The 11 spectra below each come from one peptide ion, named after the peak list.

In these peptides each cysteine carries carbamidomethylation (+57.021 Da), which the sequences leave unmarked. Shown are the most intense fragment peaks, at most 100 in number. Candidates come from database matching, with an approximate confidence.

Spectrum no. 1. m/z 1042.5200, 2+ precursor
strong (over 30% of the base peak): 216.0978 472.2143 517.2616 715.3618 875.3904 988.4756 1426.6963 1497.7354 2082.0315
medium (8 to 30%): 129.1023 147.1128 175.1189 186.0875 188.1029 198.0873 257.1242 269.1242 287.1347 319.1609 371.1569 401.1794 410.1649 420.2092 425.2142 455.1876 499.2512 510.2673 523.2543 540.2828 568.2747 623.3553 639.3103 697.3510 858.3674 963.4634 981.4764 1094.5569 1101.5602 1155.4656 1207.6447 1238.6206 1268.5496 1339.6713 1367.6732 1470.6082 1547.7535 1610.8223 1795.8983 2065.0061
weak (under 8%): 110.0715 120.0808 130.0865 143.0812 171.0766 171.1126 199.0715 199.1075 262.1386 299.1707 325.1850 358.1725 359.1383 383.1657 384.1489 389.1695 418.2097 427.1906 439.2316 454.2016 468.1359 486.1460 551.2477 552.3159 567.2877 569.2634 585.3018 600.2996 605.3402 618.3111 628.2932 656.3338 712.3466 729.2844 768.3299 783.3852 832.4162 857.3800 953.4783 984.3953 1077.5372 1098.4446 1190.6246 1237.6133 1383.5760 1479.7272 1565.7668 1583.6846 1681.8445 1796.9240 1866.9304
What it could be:
1. NTANALASTHLICPTPTGDK via the M+2 peak | 0.99
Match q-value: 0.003
Measured neutral mass: 2083.025 Da (M+2 peak)
Residues whose order the peaks leave open: N1-T2
Ions assigned: 110.0715 -> imm. H | 129.1023 -> y1-18 | 130.0865 -> y1-17 | 147.1128 -> y1 | 171.1126 -> int. PT-28 | 186.0875 -> int. AN | 188.1029 -> a2 | 198.0873 -> b2-18 | 199.0715 -> b2-17 | 199.1075 -> int. PT | 216.0978 -> b2 | 257.1242 -> int. ANA | 262.1386 -> y2 | 269.1242 -> b3-18 | 287.1347 -> b3 | 299.1707 -> int. NAL | 319.1609 -> y3 | 358.1725 -> int. TANA | 359.1383 -> int. CPT | 371.1569 -> int. PTGD | 383.1657 -> b4-18 | 384.1489 -> b4-17 | 401.1794 -> b4 | 420.2092 -> y4 | 439.2316 -> int. STHL | 454.2016 -> b5-18 | 455.1876 -> b5-17 | 472.2143 -> b5 | 499.2512 -> y5-18 | 517.2616 -> y5 | 567.2877 -> b6-18 | 568.2747 -> b6-17 | 585.3018 -> b6 | 600.2996 -> y6-18 | 618.3111 -> y6 | 639.3103 -> b7-17 | 656.3338 -> b7 | 697.3510 -> y7-18 | 715.3618 -> y7 | 783.3852 -> b15(2+) | 857.3800 -> y8-18 | 858.3674 -> y8-17 | 875.3904 -> y8 | 953.4783 -> a10 | 963.4634 -> b10-18 | 981.4764 -> b10 | 988.4756 -> y9 | 1077.5372 -> b11-17 | 1094.5569 -> b11 | 1101.5602 -> y10 | 1190.6246 -> b12-17 | 1207.6447 -> b12 | 1238.6206 -> y11 | 1339.6713 -> y12 | 1367.6732 -> b13 | 1426.6963 -> y13 | 1479.7272 -> y14-18 | 1497.7354 -> y14 | 1547.7535 -> b15-18 | 1565.7668 -> b15 | 1610.8223 -> y15 | 1681.8445 -> y16 | 1795.8983 -> y17 | 1866.9304 -> y18 | 2082.0315 -> precursor

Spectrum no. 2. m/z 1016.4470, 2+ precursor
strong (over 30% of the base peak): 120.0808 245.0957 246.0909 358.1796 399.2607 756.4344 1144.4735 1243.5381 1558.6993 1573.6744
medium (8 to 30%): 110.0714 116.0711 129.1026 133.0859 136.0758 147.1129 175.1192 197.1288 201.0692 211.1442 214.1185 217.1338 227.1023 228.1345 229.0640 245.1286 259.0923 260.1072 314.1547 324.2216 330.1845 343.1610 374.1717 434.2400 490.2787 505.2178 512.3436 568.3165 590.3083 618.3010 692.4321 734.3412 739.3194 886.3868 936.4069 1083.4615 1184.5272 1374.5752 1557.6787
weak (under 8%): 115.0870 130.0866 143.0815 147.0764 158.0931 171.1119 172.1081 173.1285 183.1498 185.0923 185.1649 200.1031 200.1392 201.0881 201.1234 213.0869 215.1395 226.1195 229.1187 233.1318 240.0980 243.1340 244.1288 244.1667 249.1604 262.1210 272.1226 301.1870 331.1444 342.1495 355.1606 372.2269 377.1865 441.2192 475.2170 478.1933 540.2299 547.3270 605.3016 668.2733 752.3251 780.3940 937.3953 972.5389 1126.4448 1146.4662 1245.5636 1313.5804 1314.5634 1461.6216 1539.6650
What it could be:
1. HCLEQAFEEVMQAAAAEP via the M+1 peak | 0.85
2. HCLEQAFEEVMQ[Deamidated]AAAAEP | 0.05
Deamidation and a 13C precursor both add about 1 Da.
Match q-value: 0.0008
Measured neutral mass: 2030.879 Da (M+1 peak)
Residues whose order the peaks leave open: H1-A6, Q12-A13, A14-E17
Ions assigned, assuming the first: 110.0714 -> imm. H | 116.0711 -> y1 | 120.0808 -> imm. F | 214.1185 -> int. AAA | 227.1023 -> y2-18 | 272.1226 -> int. AAE | 331.1444 -> int. MQA | 343.1610 -> int. AAAE | 739.3194 -> b6 | 886.3868 -> b7 | 1144.4735 -> b9 | 1243.5381 -> b10 | 1374.5752 -> b11 | 1573.6744 -> b13

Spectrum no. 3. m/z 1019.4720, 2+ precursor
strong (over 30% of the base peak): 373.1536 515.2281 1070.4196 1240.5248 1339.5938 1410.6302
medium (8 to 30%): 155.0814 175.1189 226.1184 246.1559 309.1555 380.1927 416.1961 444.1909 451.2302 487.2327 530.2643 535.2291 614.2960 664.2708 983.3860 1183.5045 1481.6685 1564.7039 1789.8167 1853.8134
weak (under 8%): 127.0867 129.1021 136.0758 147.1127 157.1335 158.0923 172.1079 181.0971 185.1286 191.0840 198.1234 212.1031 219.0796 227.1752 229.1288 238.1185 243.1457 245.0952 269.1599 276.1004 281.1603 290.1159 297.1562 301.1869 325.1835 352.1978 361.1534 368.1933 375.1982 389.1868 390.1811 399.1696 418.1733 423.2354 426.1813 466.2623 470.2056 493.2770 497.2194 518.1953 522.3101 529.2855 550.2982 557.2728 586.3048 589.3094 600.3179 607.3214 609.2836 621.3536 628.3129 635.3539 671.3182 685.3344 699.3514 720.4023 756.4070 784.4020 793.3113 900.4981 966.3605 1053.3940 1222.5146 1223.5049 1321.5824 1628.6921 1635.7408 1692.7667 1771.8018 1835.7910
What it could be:
1. LAPGAM[Oxidation]AAVGLSW[Trp->Kynurenin]EECEAR | 0.85
2. something else | 0.15
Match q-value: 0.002
Measured neutral mass: 2036.929 Da
Residues whose order the peaks leave open: L1-A2, P3-A5
Ions assigned: 127.0867 -> int. PG-28 | 155.0814 -> int. PG | 157.1335 -> a2 | 158.0923 -> y1-17 | 175.1189 -> y1 | 185.1286 -> b2 | 191.0840 -> int. AM[Oxidation]-28 | 219.0796 -> int. AM[Oxidation] | 226.1184 -> int. APG | 229.1288 -> y2-17 | 246.1559 -> y2 | 276.1004 -> int. GAM[Oxidation] | 290.1159 -> int. AM[Oxidation]A | 297.1562 -> int. APGA | 361.1534 -> int. AM[Oxidation]AA | 373.1536 -> int. PGAM[Oxidation] | 375.1982 -> y3 | 389.1868 -> int. M[Oxidation]AAV | 444.1909 -> int. PGAM[Oxidation]A | 493.2770 -> b6-64 | 515.2281 -> int. PGAM[Oxidation]AA | 535.2291 -> y4 | 557.2728 -> b6 | 600.3179 -> a7 | 628.3129 -> b7 | 635.3539 -> b8-64 | 664.2708 -> y5 | 699.3514 -> b8 | 793.3113 -> y6 | 966.3605 -> y7-17 | 983.3860 -> y7 | 1053.3940 -> y8-17 | 1070.4196 -> y8 | 1183.5045 -> y9 | 1222.5146 -> y10-18 | 1223.5049 -> y10-17 | 1240.5248 -> y10 | 1321.5824 -> y11-18 | 1339.5938 -> y11 | 1410.6302 -> y12 | 1481.6685 -> y13 | 1564.7039 -> y14-64 | 1628.6921 -> y14 | 1635.7408 -> y15-64 | 1692.7667 -> y16-64 | 1789.8167 -> y17-64 | 1835.7910 -> y17-18 | 1853.8134 -> y17

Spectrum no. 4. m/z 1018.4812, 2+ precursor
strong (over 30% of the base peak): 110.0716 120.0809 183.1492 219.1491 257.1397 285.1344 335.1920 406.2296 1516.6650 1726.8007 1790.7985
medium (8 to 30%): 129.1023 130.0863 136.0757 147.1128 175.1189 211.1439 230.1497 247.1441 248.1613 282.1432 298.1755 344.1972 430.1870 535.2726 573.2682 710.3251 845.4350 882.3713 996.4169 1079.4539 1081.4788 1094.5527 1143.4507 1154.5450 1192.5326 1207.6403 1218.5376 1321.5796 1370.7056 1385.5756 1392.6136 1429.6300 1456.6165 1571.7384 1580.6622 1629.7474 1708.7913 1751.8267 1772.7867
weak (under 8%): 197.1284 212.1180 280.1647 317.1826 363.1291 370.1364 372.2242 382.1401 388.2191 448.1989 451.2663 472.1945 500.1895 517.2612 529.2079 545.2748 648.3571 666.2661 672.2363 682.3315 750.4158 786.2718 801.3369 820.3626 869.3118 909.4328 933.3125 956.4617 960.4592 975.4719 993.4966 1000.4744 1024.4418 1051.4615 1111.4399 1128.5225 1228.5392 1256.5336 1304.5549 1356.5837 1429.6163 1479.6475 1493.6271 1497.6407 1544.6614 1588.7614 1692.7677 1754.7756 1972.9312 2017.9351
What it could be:
1. HFYW[Dioxidation]YLTNEGIEYLR | 0.90
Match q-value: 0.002
Measured neutral mass: 2034.948 Da
Residues whose order the peaks leave open: H1-F2, N8-E9, G10-E12, Y13-L14
Ions assigned: 110.0716 -> imm. H | 120.0809 -> imm. F | 136.0757 -> imm. Y | 175.1189 -> y1 | 257.1397 -> a2 | 285.1344 -> b2 | 430.1870 -> b3-18 | 448.1989 -> b3 | 451.2663 -> y3 | 529.2079 -> int. FYW[Dioxidation] | 666.2661 -> b4 | 750.4158 -> y6 | 993.4966 -> y8 | 1094.5527 -> y9 | 1207.6403 -> y10 | 1370.7056 -> y11 | 1571.7384 -> y12-17 | 1588.7614 -> y12 | 1751.8267 -> y13

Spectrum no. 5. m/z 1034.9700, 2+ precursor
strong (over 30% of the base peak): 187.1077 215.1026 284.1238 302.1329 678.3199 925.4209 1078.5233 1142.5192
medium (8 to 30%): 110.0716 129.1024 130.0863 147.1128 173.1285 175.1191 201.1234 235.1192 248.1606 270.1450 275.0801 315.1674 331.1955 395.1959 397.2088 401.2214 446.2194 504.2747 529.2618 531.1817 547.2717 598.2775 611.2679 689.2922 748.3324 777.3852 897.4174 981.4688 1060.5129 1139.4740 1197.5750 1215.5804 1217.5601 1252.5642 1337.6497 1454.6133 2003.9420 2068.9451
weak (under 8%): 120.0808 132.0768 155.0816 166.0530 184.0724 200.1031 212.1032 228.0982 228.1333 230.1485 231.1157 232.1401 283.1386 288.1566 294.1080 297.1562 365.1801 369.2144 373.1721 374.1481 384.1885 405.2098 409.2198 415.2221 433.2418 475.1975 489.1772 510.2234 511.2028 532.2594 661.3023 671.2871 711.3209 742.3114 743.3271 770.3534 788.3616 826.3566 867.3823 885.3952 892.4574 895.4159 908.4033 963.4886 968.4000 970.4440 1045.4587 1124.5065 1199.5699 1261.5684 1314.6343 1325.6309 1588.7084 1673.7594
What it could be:
1. DVSINCVHPGFVMTDM[Oxidation]TK via the M+2 peak | 0.99
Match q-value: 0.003
Measured neutral mass: 2067.925 Da (M+2 peak)
Residues whose order the peaks leave open: D1-V2, P9-V12
Ions assigned: 110.0716 -> imm. H | 120.0808 -> imm. F | 129.1024 -> y1-18 | 130.0863 -> y1-17 | 147.1128 -> y1 | 187.1077 -> a2 | 215.1026 -> b2 | 230.1485 -> y2-18 | 248.1606 -> y2 | 284.1238 -> b3-18 | 297.1562 -> int. SIN-18 | 302.1329 -> b3 | 315.1674 -> int. SIN | 331.1955 -> y3-64 | 374.1481 -> int. NCV | 395.1959 -> y3 | 397.2088 -> b4-18 | 401.2214 -> int. PGFV | 415.2221 -> b4 | 475.1975 -> int. SINC | 510.2234 -> y4 | 529.2618 -> b5 | 532.2594 -> int. PGFVM | 547.2717 -> y5-64 | 611.2679 -> y5 | 661.3023 -> a6 | 671.2871 -> b6-18 | 689.2922 -> b6 | 742.3114 -> y6 | 770.3534 -> b7-18 | 777.3852 -> y7-64 | 788.3616 -> b7 | 925.4209 -> b8 | 970.4440 -> y8-18 | 981.4688 -> y9-64 | 1078.5233 -> y10-64 | 1124.5065 -> y10-18 | 1142.5192 -> y10 | 1215.5804 -> y11-64 | 1261.5684 -> y11-18 | 1325.6309 -> b12

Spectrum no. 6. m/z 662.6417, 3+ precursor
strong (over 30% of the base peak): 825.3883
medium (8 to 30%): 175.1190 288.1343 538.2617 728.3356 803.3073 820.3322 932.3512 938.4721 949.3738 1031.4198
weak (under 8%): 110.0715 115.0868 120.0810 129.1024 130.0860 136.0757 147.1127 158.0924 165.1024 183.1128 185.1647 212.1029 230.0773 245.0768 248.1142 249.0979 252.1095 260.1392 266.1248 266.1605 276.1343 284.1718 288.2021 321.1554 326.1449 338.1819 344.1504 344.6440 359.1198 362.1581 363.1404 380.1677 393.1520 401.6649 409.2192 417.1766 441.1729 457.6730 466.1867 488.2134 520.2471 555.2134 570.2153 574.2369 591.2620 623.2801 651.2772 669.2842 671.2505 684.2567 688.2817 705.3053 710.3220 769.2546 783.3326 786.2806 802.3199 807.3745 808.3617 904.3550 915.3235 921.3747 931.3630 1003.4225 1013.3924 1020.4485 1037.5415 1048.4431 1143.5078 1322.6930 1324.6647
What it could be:
1. QHNPNNDEVIPW[Trp->Kynurenin]EAYR | 0.90
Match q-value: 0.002
Measured neutral mass: 1984.903 Da
Residues whose order the peaks leave open: Q1-H2, P4-N5
Ions assigned: 110.0715 -> imm. H | 136.0757 -> imm. Y | 158.0924 -> y1-17 | 175.1190 -> y1 | 212.1029 -> int. NP | 230.0773 -> int. ND | 245.0768 -> int. DE | 248.1142 -> b2-18 | 249.0979 -> b2-17 | 252.1095 -> int. HN | 260.1392 -> int. PW[Trp->Kynurenin]-28 | 266.1248 -> b2 | 288.1343 -> int. PW[Trp->Kynurenin] | 321.1554 -> y2-17 | 326.1449 -> int. NPN | 338.1819 -> y2 | 344.1504 -> b6-18(2+) | 344.6440 -> b6-17(2+) | 359.1198 -> int. NDE | 362.1581 -> b3-18 | 363.1404 -> b3-17 | 380.1677 -> b3 | 401.6649 -> b7-18(2+) | 409.2192 -> y3 | 417.1766 -> int. PW[Trp->Kynurenin]E | 441.1729 -> int. PNND | 466.1867 -> b8-18(2+) | 488.2134 -> int. PW[Trp->Kynurenin]EA | 520.2471 -> y4-18 | 538.2617 -> y4 | 570.2153 -> int. PNNDE | 574.2369 -> b5-17 | 591.2620 -> b5 | 651.2772 -> int. PW[Trp->Kynurenin]EAY | 669.2842 -> int. PNNDEV | 688.2817 -> b6-17 | 705.3053 -> b6 | 710.3220 -> y5-18 | 728.3356 -> y5 | 802.3199 -> b7-18 | 803.3073 -> b7-17 | 807.3745 -> y6-18 | 808.3617 -> y6-17 | 820.3322 -> b7 | 825.3883 -> y6 | 921.3747 -> a8 | 931.3630 -> b8-18 | 932.3512 -> b8-17 | 938.4721 -> y7 | 949.3738 -> b8 | 1020.4485 -> a9 | 1031.4198 -> b9-17 | 1037.5415 -> y8 | 1048.4431 -> b9 | 1143.5078 -> b10-18

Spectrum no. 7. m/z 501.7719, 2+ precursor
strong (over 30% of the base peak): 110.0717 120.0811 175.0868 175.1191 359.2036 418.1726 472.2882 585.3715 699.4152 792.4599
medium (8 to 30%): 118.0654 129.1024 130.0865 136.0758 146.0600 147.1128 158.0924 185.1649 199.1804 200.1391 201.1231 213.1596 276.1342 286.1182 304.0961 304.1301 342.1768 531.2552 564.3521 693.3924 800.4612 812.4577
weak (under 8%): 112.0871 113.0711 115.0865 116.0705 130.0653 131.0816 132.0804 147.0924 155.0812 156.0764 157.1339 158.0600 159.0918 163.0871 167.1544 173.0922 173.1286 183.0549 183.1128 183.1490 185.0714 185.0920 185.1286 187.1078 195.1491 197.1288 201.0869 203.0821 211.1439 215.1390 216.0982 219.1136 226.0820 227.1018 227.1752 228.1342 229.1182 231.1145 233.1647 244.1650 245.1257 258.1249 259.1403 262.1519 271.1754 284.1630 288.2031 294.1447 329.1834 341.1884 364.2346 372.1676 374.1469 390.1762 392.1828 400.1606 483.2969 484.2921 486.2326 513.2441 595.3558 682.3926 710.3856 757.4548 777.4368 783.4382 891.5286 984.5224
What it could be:
1. W[Oxidation]TNLLPSR | 0.90
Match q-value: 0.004
Measured neutral mass: 1001.529 Da
Residues whose order the peaks leave open: none
Ions assigned: 112.0871 -> imm. R-17 | 158.0924 -> y1-17 | 159.0918 -> imm. W | 175.0868 -> a1 | 175.1191 -> y1 | 183.1490 -> int. LP-28 | 185.0920 -> int. PS | 199.1804 -> int. LL-28 | 211.1439 -> int. LP | 216.0982 -> int. TN | 227.1752 -> int. LL | 228.1342 -> y4-17(2+) | 245.1257 -> y2-17 | 262.1519 -> y2 | 276.1342 -> a2 | 286.1182 -> b2-18 | 304.1301 -> b2 | 329.1834 -> int. TNL | 342.1768 -> y3-17 | 359.2036 -> y3 | 390.1762 -> a3 | 400.1606 -> b3-18 | 418.1726 -> b3 | 472.2882 -> y4 | 513.2441 -> b4-18 | 531.2552 -> b4 | 585.3715 -> y5 | 682.3926 -> y6-17 | 699.4152 -> y6 | 783.4382 -> y7-17 | 800.4612 -> y7

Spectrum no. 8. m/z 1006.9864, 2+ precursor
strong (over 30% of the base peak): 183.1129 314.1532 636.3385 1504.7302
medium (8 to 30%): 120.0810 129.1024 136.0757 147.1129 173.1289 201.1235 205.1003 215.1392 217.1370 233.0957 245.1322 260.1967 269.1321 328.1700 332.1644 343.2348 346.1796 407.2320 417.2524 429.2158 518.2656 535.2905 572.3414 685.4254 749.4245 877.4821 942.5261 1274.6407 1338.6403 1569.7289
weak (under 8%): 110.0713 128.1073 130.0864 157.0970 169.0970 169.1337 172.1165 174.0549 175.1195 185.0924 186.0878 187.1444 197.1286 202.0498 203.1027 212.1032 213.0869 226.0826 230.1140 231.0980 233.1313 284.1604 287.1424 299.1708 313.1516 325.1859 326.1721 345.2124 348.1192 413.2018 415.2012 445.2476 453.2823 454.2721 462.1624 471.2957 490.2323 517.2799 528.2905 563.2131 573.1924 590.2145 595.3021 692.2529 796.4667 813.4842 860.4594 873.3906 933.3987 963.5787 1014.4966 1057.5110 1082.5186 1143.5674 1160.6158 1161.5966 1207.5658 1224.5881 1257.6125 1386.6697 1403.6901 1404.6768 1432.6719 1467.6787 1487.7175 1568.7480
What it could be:
1. VTMITENW[Dioxidation]EQLTQM[Oxidation]LK | 0.90
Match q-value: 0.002
Measured neutral mass: 2011.958 Da
Residues whose order the peaks leave open: V1-T2, W8-E9
Ions assigned: 129.1024 -> y1-18 | 130.0864 -> y1-17 | 147.1129 -> y1 | 173.1289 -> a2 | 183.1129 -> b2-18 | 187.1444 -> int. IT-28 | 197.1286 -> int. IT-18 | 201.1235 -> b2 | 203.1027 -> int. TE-28 | 205.1003 -> int. TM-28 | 212.1032 -> int. TQ-18 | 213.0869 -> int. TE-18 | 215.1392 -> int. IT | 217.1370 -> int. MI-28 | 230.1140 -> int. TQ | 231.0980 -> int. TE | 233.0957 -> int. TM | 245.1322 -> int. MI | 260.1967 -> y2 | 314.1532 -> b3-18 | 328.1700 -> int. TMI-18 | 332.1644 -> b3 | 343.2348 -> y3-64 | 346.1796 -> int. TMI | 348.1192 -> int. W[Dioxidation]E | 407.2320 -> y3 | 417.2524 -> a4 | 445.2476 -> b4 | 462.1624 -> int. ENW[Dioxidation] | 471.2957 -> y4-64 | 490.2323 -> int. LTQM[Oxidation] | 517.2799 -> y4-18 | 518.2656 -> y4-17 | 528.2905 -> b5-18 | 535.2905 -> y4 | 563.2131 -> int. TENW[Dioxidation] | 572.3414 -> y5-64 | 636.3385 -> y5 | 685.4254 -> y6-64 | 749.4245 -> y6 | 813.4842 -> y7-64 | 860.4594 -> y7-17 | 877.4821 -> y7 | 942.5261 -> y8-64 | 1207.5658 -> y9-17 | 1224.5881 -> y9 | 1274.6407 -> y10-64 | 1338.6403 -> y10 | 1403.6901 -> y11-64 | 1467.6787 -> y11 | 1504.7302 -> y12-64

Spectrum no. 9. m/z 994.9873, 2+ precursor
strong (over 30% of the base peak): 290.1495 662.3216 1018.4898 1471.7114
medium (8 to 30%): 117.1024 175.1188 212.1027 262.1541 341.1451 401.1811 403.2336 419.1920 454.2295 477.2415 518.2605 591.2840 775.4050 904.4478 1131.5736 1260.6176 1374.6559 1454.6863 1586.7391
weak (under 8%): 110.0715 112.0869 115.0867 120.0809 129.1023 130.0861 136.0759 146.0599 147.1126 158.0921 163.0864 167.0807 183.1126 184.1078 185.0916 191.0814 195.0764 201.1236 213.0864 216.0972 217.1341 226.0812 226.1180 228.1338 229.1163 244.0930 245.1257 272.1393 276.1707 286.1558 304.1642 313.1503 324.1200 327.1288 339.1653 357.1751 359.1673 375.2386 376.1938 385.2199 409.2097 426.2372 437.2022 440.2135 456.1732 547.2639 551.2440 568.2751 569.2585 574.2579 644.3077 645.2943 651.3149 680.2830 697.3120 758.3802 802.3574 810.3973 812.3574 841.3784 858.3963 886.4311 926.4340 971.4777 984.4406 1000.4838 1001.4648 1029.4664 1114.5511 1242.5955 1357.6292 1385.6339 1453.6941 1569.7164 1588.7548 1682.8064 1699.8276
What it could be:
1. VW[Trp->Kynurenin]LDPNEINEIANTNSR | 0.90
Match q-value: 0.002
Measured neutral mass: 1987.960 Da
Residues whose order the peaks leave open: V1-W2
Ions assigned: 112.0869 -> imm. R-17 | 158.0921 -> y1-17 | 175.1188 -> y1 | 184.1078 -> int. PN-28 | 185.0916 -> int. DP-28 | 201.1236 -> int. LD-28 | 212.1027 -> int. PN | 213.0864 -> int. DP | 216.0972 -> int. NT | 226.0812 -> int. NE-18 | 228.1338 -> int. IN | 229.1163 -> int. LD | 244.0930 -> int. NE | 245.1257 -> y2-17 | 262.1541 -> y2 | 272.1393 -> b2-18 | 276.1707 -> int. W[Trp->Kynurenin]L-28 | 290.1495 -> b2 | 304.1642 -> int. W[Trp->Kynurenin]L | 327.1288 -> int. DPN | 339.1653 -> int. NEI-18 | 341.1451 -> int. PNE | 357.1751 -> int. NEI | 359.1673 -> y3-17 | 375.2386 -> a3 | 376.1938 -> y3 | 385.2199 -> b3-18 | 403.2336 -> b3 | 419.1920 -> int. W[Trp->Kynurenin]LD | 440.2135 -> int. LDPN | 454.2295 -> int. PNEI | 456.1732 -> int. DPNE | 477.2415 -> y4 | 518.2605 -> b4 | 568.2751 -> int. PNEIN | 574.2579 -> y5-17 | 591.2840 -> y5 | 644.3077 -> y6-18 | 645.2943 -> y6-17 | 662.3216 -> y6 | 697.3120 -> int. PNEINE | 758.3802 -> y7-17 | 775.4050 -> y7 | 841.3784 -> b7-17 | 858.3963 -> b7 | 886.4311 -> y8-18 | 904.4478 -> y8 | 971.4777 -> b8 | 1000.4838 -> y9-18 | 1001.4648 -> y9-17 | 1018.4898 -> y9 | 1114.5511 -> y10-17 | 1131.5736 -> y10 | 1242.5955 -> y11-18 | 1260.6176 -> y11 | 1357.6292 -> y12-17 | 1374.6559 -> y12 | 1453.6941 -> y13-18 | 1454.6863 -> y13-17 | 1471.7114 -> y13 | 1569.7164 -> y14-17 | 1586.7391 -> y14 | 1682.8064 -> y15-17 | 1699.8276 -> y15

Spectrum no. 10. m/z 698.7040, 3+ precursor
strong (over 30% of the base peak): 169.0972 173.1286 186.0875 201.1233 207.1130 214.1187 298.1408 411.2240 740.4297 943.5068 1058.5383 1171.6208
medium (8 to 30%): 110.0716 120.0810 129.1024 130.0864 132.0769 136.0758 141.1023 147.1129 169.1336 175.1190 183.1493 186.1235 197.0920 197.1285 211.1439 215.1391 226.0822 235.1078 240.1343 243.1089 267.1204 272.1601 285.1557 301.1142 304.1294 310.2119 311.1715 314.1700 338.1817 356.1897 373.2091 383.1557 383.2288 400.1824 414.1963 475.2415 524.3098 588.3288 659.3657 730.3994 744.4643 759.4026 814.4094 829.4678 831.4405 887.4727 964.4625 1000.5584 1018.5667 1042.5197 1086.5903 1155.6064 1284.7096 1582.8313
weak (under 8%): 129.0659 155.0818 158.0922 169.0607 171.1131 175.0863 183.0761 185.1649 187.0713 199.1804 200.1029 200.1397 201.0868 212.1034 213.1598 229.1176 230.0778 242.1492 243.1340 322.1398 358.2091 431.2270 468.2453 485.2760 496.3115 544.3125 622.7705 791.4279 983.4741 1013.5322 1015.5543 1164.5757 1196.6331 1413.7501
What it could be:
1. VNADIPAEILN[Deamidated]NVAALHYR | 0.95
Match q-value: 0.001
Measured neutral mass: 2093.090 Da
Residues whose order the peaks leave open: V1-N2, P6-A7
Ions assigned: 110.0716 -> imm. H | 136.0758 -> imm. Y | 158.0922 -> y1-17 | 175.1190 -> y1 | 186.1235 -> a2 | 197.0920 -> b2-17 | 214.1187 -> b2 | 242.1492 -> int. VAA | 285.1557 -> b3 | 298.1408 -> int. PAE | 301.1142 -> int. NAD | 314.1700 -> int. AEI | 338.1817 -> y2 | 383.1557 -> b4-17 | 400.1824 -> b4 | 411.2240 -> int. IPAE | 414.1963 -> int. NADI | 475.2415 -> y3 | 524.3098 -> int. PAEIL | 588.3288 -> y4 | 659.3657 -> y5 | 730.3994 -> y6 | 791.4279 -> y14(2+) | 829.4678 -> y7 | 943.5068 -> y8 | 1018.5667 -> b10-18 | 1058.5383 -> y9 | 1171.6208 -> y10 | 1284.7096 -> y11 | 1413.7501 -> y12

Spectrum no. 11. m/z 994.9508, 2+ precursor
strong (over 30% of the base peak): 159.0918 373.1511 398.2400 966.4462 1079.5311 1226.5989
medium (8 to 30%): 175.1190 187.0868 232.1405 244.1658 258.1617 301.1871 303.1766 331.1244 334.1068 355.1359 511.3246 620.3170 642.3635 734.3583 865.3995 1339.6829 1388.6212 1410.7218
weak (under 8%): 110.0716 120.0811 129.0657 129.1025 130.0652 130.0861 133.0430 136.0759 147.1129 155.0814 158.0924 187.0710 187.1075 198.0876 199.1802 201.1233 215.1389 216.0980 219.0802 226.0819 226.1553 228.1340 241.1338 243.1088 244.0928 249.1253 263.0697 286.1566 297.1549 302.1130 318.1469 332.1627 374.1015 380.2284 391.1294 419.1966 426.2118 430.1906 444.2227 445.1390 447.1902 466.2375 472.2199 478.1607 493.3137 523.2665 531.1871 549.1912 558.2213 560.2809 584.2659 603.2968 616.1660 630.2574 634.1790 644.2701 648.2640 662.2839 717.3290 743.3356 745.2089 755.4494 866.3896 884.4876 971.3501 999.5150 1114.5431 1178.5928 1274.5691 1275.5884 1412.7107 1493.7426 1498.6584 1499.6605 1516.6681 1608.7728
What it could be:
1. ADWVQNCDDEIMLPGPK via the M+1 peak | 0.99
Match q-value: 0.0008
Measured neutral mass: 1987.887 Da (M+1 peak)
Residues whose order the peaks leave open: A1-D2
Ions assigned: 129.1025 -> y1-18 | 130.0861 -> y1-17 | 133.0430 -> imm. C(cam) | 147.1129 -> y1 | 159.0918 -> imm. W | 187.0710 -> b2 | 226.1553 -> y2-18 | 244.1658 -> y2 | 301.1871 -> y3 | 355.1359 -> b3-18 | 373.1511 -> b3 | 380.2284 -> y4-18 | 398.2400 -> y4 | 444.2227 -> a4 | 472.2199 -> b4 | 511.3246 -> y5 | 642.3635 -> y6 | 755.4494 -> y7 | 884.4876 -> y8 | 999.5150 -> y9 | 1114.5431 -> y10 | 1274.5691 -> y11 | 1388.6212 -> y12 | 1498.6584 -> y13-18 | 1499.6605 -> y13-17 | 1516.6681 -> y13

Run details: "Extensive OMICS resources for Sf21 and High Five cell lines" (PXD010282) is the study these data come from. Species in the dataset: Spodoptera frugiperda and Trichoplusia ni. The protease here was trypsin. The peak lists were processed by MaxQuant, which moves fragments of known charge to their 1+ m/z.